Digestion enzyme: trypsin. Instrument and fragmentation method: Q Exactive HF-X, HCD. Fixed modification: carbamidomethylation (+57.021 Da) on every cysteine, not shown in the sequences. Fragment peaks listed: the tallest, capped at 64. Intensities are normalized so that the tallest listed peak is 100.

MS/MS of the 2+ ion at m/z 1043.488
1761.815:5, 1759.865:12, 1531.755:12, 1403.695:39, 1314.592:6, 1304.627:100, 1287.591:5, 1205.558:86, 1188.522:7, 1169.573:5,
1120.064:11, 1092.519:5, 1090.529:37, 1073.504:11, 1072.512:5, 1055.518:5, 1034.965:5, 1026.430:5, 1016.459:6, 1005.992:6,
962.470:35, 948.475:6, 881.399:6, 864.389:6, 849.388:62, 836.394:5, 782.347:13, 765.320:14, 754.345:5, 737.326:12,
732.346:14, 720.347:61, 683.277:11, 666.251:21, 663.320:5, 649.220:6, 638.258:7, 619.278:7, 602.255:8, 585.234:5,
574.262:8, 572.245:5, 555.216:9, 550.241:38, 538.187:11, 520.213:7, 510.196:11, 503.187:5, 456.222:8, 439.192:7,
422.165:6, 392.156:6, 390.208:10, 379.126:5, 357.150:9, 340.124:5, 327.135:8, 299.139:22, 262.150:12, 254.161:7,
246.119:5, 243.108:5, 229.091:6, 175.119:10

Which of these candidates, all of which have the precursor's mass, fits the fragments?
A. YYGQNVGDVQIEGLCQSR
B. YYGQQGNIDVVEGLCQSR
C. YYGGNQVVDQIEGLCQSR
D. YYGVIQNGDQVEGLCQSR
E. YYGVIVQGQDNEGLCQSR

C, which is YYGGNQVVDQIEGLCQSR. The counts of b and y ions that match are 13 for A, 10 for B, 17 for C, 10 for D and 9 for E.

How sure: near certain
Peak identities: 175.119 [y1]; 229.091 [int. GGN]; 243.108 [int. NQ]; 262.150 [y2]; 299.139 [a2]; 327.135 [b2]; 357.150 [int. GGNQ]; 390.208 [y3]; 392.156 [int. YGGN]; 538.187 [b5-NH3]; 550.241 [y4]; 555.216 [b5]; 663.320 [y5]; 666.251 [b6-NH3]; 683.277 [b6]; 720.347 [y6]; 765.320 [b7-NH3]; 782.347 [b7]; 849.388 [y7]; 864.389 [b8-NH3]; 962.470 [y8]; 1034.965 [prec-NH3++]; 1072.512 [y9-H2O]; 1073.504 [y9-NH3]; 1090.529 [y9]; 1188.522 [y10-NH3]; 1205.558 [y10]; 1287.591 [y11-NH3]; 1304.627 [y11]; 1403.695 [y12]; 1531.755 [y13]